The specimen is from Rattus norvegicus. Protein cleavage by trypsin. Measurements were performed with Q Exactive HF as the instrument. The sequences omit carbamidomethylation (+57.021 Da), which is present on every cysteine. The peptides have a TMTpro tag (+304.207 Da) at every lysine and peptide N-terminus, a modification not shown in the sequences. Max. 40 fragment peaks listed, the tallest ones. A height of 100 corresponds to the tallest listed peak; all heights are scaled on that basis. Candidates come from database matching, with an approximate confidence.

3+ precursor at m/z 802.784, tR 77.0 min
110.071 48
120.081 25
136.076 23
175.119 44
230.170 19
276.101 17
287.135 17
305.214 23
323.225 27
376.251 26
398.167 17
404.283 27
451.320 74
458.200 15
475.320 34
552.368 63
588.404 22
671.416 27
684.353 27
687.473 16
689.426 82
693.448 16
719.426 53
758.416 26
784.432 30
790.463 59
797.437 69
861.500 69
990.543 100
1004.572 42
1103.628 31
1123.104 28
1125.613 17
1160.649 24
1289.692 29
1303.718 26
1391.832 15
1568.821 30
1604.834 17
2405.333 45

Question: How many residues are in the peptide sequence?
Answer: Residue count: 17.

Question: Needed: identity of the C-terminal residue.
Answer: The residue is lysine (K).

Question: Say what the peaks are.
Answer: [(451.320, "y1+ +K"), (552.368, "y2+ +T"), (689.426, "y3+ +H"), (1004.572, "y6+ +SDI"), (1303.718, "y9+ +GEI"), (404.283, "b1+ +V"), (719.426, "b4+ +SLD"), (790.463, "b5+ +A"), (861.500, "b6+ +A"), (990.543, "b7+ +E"), (1103.628, "b8+ +L"), (1160.649, "b9+ +G"), (1289.692, "b10+ +E"), (1604.834, "b13+ +ISD"), (671.416, "y3-H2O+"), (110.071, "imm. H"), (305.214, "tag ion")]

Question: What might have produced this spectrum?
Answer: {"VSLDAAELGEISDIHTK": "secure"}

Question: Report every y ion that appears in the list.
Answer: y1, y2, y3, y6 and y9.